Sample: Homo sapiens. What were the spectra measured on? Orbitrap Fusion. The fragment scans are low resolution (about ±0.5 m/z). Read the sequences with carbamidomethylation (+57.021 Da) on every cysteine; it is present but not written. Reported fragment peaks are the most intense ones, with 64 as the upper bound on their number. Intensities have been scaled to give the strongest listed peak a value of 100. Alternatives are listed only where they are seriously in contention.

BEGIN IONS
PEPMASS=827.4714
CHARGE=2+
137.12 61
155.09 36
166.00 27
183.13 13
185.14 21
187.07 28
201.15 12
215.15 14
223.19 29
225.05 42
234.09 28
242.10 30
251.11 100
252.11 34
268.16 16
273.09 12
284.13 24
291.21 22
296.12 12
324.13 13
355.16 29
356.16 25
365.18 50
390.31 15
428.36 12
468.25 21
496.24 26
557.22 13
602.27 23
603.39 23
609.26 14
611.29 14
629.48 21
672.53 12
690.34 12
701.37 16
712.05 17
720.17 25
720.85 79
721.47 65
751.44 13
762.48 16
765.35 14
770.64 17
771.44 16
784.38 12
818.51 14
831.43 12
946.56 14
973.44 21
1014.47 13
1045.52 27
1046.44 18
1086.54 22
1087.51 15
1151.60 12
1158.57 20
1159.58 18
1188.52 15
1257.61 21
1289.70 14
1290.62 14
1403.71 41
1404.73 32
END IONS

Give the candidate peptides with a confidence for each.
LHNMIVDLDNVVK(+8)K(+8) (0.99)

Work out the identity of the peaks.
155.09 → y1
291.21 → y2
390.31 → y3
603.39 → y5
831.43 → y7
946.56 → y8
1045.52 → y9
1158.57 → y10
1289.70 → y11
1403.71 → y12
251.11 → b2
365.18 → b3
496.24 → b4
609.26 → b5
137.12 → y1-18
701.37 → y6-17
690.34 → b6-18
223.19 → a2
468.25 → a4
818.51 → parent-18^2
1046.44 → y9 M+1
1159.58 → y10 M+1
1290.62 → y11 M+1
1404.73 → y12 M+1

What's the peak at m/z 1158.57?
m/z: 1158.57 | Ion: y10 | Description: the last 10 residues (IVDLDNVVKK), charge 1+

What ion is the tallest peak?
m/z 251.11 is b2: the first 2 residues (LH), charge 1+.